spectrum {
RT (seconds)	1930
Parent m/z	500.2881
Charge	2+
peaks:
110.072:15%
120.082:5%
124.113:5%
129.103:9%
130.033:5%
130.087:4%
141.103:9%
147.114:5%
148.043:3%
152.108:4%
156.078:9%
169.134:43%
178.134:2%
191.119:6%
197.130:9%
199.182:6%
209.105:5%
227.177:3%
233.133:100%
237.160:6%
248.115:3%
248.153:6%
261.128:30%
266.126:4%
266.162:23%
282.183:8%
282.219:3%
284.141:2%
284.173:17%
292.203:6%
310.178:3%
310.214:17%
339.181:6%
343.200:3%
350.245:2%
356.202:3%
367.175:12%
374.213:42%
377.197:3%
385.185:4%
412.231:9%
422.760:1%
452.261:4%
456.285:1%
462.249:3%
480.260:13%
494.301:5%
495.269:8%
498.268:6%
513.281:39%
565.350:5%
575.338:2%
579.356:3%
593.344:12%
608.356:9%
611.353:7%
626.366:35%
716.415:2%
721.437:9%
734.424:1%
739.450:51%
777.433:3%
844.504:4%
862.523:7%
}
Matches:
- M(ox)ILITGAHK: 0.99
Mods: oxidation on M1; Precursor error: +3.4 ppm; Intensity explained: 68%; Precursor neutral mass: 998.562 Da
Annotated peaks: 110.072 (immonium H) | 129.103 (y1-18) | 130.087 (y1-17) | 147.114 (y1) | 197.130 (b2-64) | 199.182 (int IL-28) | 209.105 (int AH) | 227.177 (int IL) | 233.133 (a2) | 261.128 (b2) | 266.126 (int GAH) | 266.162 (y2-18) | 284.173 (y2) | 310.214 (b3-64) | 343.200 (int ITGA) | 356.202 (b3-18) | 367.175 (int TGAH) | 374.213 (b3) | 412.231 (y4) | 495.269 (y5-18) | 513.281 (y5) | 608.356 (y6-18) | 626.366 (y6) | 721.437 (y7-18) | 739.450 (y7)

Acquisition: Taxon: Homo sapiens. Method used for fragmentation: HCD.